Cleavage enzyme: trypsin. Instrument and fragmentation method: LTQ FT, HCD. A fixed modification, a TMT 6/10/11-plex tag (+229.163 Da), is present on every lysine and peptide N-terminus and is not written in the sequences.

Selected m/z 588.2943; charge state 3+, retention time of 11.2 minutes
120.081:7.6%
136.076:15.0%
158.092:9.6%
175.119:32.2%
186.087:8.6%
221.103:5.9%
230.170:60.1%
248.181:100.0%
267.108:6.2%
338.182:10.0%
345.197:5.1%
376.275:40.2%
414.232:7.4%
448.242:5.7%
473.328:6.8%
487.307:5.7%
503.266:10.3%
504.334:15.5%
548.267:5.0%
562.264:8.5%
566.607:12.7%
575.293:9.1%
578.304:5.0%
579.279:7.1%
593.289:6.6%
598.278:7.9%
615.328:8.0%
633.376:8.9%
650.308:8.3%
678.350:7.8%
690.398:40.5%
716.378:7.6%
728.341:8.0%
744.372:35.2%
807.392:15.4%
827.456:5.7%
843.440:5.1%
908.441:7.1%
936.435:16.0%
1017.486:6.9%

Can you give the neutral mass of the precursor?
1761.861 Da = 3 × (m/z − 1.00728).

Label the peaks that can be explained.
230.170 is cleaved tag | 376.275 is y1 | 414.232 is y5 2+ | 448.242 is b2 | 487.307 is y2-NH3 | 504.334 is y2 | 579.279 is b3 | 633.376 is y3 | 678.350 is b4 | 690.398 is y4 | 807.392 is b5 | 827.456 is y5 | 908.441 is a6 | 936.435 is b6

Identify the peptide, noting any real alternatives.
MSMVEEHGEQK (90%)

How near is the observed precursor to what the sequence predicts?
-10.5 ppm, based on a calculated m/z of 588.3005.